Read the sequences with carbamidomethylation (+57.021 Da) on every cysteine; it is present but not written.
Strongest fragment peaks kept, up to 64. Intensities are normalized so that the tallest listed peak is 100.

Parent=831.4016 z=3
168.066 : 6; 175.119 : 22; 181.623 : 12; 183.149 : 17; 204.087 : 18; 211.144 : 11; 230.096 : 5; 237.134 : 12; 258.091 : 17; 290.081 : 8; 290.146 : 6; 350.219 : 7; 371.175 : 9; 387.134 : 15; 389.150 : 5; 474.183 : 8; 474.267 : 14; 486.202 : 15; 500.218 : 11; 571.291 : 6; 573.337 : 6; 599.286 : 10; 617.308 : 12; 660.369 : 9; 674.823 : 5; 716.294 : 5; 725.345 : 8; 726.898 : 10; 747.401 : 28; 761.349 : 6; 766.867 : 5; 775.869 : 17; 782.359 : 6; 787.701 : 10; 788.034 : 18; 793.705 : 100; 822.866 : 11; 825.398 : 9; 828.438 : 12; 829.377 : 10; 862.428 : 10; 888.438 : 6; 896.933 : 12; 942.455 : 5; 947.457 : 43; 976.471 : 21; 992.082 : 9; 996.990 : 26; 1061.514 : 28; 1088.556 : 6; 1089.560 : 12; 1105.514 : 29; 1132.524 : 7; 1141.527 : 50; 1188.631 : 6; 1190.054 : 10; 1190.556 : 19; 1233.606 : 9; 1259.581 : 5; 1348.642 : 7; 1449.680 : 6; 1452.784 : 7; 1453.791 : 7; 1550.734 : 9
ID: LPCEVTELTTDKENDSSVAIDR
P(correct): 99%
Modifications: only the fixed ones
Precursor error: +3.3 ppm
Bonds covered: 20 of 21
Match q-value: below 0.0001
Peak labels: y1 175.12; a2 183.15; b2 211.14; int PC-CO 230.10; int PC 258.09; int CE 290.08; y2 290.15; b3 371.18; int PCE 387.13; int CEV 389.15; y4 474.27; int PCEV 486.20; b4 500.22; a5 571.29; y5 573.34; b5 599.29; y11²⁺ 617.31; y6 660.37; y12²⁺ 674.82; int PCEVTE 716.29; y13²⁺ 725.35; y7 747.40; y20³⁺ 761.35; y14-H2O²⁺ 766.87; y14²⁺ 775.87; y21³⁺ 793.71; precursor-H2O³⁺ 825.40; b7 829.38; y8 862.43; y16²⁺ 896.93; b8 942.46; y17²⁺ 947.46; y9 976.47; y18²⁺ 996.99; y19²⁺ 1061.51; y10 1105.51; y20-H2O²⁺ 1132.52; y20²⁺ 1141.53; y21²⁺ 1190.05; y21²⁺ 13C 1190.56; y11 1233.61; b11 1259.58; y12 1348.64; y13 1449.68; y14 1550.73

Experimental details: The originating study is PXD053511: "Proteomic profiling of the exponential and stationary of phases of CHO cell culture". The material is from Cricetulus griseus. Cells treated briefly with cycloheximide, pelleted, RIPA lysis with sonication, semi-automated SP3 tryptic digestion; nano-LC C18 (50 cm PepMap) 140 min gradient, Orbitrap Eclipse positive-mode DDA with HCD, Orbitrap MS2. Sample conditions: strain: CHO-K1GS (non-antibody producing); material: cell pellet; medium: CD FortiCHO with 4 mM L-glutamine; treatment: cycloheximide before harvest; dose: 100 µg/ml for 5 min; time: 96 h (exponential phase). Proteolytic enzyme: trypsin. How were the spectra acquired? On Orbitrap Eclipse, using HCD.